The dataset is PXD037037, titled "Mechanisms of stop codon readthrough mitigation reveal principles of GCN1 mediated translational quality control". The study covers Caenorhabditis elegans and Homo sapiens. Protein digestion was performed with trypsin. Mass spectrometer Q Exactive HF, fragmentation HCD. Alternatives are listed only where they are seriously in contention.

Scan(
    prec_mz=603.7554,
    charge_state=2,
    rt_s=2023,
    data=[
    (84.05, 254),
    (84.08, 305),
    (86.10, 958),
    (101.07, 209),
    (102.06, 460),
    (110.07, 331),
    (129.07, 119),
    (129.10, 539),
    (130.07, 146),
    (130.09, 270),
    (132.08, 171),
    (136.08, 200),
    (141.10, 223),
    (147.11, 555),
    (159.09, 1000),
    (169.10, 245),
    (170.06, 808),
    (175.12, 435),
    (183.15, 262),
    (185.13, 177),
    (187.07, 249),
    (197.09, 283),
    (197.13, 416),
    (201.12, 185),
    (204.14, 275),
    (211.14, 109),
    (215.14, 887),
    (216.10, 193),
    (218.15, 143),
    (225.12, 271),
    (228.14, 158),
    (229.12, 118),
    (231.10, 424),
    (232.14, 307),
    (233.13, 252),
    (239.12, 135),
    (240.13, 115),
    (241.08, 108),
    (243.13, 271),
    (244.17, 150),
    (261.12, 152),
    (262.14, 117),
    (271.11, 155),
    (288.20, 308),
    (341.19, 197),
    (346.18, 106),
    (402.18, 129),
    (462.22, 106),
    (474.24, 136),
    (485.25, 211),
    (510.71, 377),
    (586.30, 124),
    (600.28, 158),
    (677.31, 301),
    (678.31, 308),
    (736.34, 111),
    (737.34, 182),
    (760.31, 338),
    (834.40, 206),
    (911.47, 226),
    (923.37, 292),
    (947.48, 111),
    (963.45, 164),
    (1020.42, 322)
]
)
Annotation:
147.11	y1
204.14	y2
485.25	y5
600.28	y6
760.31	y7
923.37	y8
1020.42	y9
510.71	y9²⁺
129.10	y1-H2O
130.09	y1-NH3
84.08	imm. K-NH3
110.07	imm. H
136.08	imm. Y
159.09	imm. W
Assignment: WPYC[+57.0215]DGSHGK (confidence 99%)
PTMs: carbamidomethylation on C4
Monoisotopic mass: 1205.4924 Da
Precursor mass error: +3.2 ppm
Intensity explained: 29%
Bond coverage: 7 of 9
Precursor neutral mass: 1205.496 Da